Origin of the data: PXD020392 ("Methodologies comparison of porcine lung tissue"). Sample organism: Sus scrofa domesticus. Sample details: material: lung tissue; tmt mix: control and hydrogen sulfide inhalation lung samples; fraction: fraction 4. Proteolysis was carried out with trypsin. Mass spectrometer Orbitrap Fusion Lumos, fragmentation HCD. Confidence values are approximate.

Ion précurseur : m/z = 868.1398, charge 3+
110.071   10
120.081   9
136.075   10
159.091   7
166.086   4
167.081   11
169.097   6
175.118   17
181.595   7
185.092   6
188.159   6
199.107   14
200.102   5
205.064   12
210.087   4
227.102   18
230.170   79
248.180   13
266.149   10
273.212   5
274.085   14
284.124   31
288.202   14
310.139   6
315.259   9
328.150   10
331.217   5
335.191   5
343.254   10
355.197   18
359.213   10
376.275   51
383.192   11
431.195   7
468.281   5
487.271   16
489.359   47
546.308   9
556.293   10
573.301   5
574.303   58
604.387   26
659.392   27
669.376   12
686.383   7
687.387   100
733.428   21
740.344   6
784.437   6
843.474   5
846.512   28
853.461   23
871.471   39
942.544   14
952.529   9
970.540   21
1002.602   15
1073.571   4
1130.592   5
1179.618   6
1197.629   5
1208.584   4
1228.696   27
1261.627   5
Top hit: (+229.16)-EQSLPSVM(+15.99)GSIPEGVLEDIK(+229.16) 0.99
Precursor mass error: -0.1 ppm | Matched intensity: 78% | Bond coverage: 15 of 19 | Residues whose order the peaks leave open: M8-S10, P12-E13, G14-V15
Peak labels: 687.39 -> b4; 230.17 -> tag ion; 574.30 -> b3; 376.28 -> y1; 489.36 -> y2; 871.47 -> b6; 284.12 -> int. PEG; 846.51 -> y5; 659.39 -> a4; 1228.70 -> y9; 604.39 -> y3; 853.46 -> b6-18; 733.43 -> y4; 970.54 -> b7; 227.10 -> int. PE; 355.20 -> int. GSIP; 487.27 -> b2; 1002.60 -> y7; 199.11 -> int. PE-28; 942.54 -> a7; 669.38 -> b4-18; 205.06 -> int. M(+15.99)G; 383.19 -> int. PEGV; 167.08 -> int. PS-18; 556.29 -> b3-18; 359.21 -> b1; 546.31 -> a3; 952.53 -> b7-18; 431.20 -> int. PSVM(+15.99); 784.44 -> b5; 185.09 -> int. PS; 843.47 -> a6; 1197.63 -> b10-64; 331.22 -> a1; 1261.63 -> b10